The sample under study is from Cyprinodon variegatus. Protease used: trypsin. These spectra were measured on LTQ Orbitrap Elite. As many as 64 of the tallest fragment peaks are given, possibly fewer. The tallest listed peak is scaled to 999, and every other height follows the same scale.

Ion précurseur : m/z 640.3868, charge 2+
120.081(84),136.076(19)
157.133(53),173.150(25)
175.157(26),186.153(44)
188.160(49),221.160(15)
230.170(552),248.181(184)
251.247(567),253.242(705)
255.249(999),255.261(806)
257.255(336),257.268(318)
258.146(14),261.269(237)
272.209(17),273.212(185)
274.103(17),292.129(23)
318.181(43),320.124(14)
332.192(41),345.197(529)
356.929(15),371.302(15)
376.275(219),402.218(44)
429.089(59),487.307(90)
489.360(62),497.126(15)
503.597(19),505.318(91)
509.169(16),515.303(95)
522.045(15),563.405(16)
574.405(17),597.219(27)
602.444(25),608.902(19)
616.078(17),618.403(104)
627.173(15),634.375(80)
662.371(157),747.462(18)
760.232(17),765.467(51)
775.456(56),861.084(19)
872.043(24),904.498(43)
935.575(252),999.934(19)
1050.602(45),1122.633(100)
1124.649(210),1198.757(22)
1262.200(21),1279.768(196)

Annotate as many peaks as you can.
- 376.275: y1 +K(tmt)
- 505.318: y2 +E
- 618.403: y3 +L
- 765.467: y4 +F
- 935.575: y6 +GL
- 345.197: b1 +(tmt)-N(deam)
- 402.218: b2 +G
- 515.303: b3 +L
- 662.371: b4 +F
- 775.456: b5 +L
- 904.498: b6 +E
- 747.462: y4-H2O
- 487.307: a3
- 634.375: a4
- 1279.768: parent
- 318.181: internal GLF
- 120.081: imm(F)
- 230.170: cleaved tag

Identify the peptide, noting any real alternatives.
{"(tmt)-N(deam)GLFLEK(tmt)": "99%"}

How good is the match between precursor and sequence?
m/z (calc) = 640.3867; error = +0.1 ppm.